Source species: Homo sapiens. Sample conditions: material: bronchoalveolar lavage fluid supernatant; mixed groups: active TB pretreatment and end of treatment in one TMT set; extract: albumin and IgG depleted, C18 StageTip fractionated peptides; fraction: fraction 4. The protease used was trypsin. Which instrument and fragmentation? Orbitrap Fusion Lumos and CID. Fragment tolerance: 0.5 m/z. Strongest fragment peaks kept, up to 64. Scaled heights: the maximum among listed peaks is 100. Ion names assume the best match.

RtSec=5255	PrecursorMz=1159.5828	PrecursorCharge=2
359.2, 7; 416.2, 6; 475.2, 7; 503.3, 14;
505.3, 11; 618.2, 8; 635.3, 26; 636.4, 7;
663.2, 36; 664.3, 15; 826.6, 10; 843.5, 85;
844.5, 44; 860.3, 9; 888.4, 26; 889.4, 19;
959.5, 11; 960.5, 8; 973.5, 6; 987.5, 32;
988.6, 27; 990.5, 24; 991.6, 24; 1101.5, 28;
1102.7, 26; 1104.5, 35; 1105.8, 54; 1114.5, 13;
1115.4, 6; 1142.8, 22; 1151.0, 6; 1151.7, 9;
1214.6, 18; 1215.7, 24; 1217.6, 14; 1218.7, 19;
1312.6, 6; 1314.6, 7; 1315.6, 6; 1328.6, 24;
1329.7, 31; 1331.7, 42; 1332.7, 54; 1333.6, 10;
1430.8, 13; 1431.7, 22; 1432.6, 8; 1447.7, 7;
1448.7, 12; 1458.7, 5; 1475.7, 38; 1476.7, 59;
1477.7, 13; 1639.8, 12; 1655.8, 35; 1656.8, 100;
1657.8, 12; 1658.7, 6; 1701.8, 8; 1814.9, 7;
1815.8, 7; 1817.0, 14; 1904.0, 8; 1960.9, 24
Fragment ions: 505.3 = y4, 618.2 = y5, 843.5 = y7, 990.5 = y8, 1104.5 = y9, 1217.6 = y10, 1331.7 = y11, 1430.8 = y12, 1655.8 = y14, 359.2 = b1, 416.2 = b2, 503.3 = b3, 663.2 = b4, 888.4 = b6, 987.5 = b7, 1101.5 = b8, 1214.6 = b9, 1328.6 = b10, 1475.7 = b11, 973.5 = y8-NH3, 1314.6 = y11-NH3, 1458.7 = b11-NH3, 475.2 = a3, 635.3 = a4, 860.3 = a6, 959.5 = a7, 1447.7 = a11, 664.3 = b4 M+1, 844.5 = y7 M+1, 889.4 = b6 M+1, 1315.6 = y11-NH3 M+1
Match: (+229.16)-EGSC(+57.02)PQVNINFPQLGLC(+57.02)R
Est. probability: 0.99
Molecular formula: C96[13C]4H161N28[15N]O30S2
Monoisotopic mass: 2317.1510 Da
Precursor mass error: +0.0 ppm
Explained intensity: 49%
Cleavages seen: 12 of 17
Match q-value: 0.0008
Taxon: Homo sapiens
Residues the ladder does not order: P5-Q6, P12-Q13, G15-R18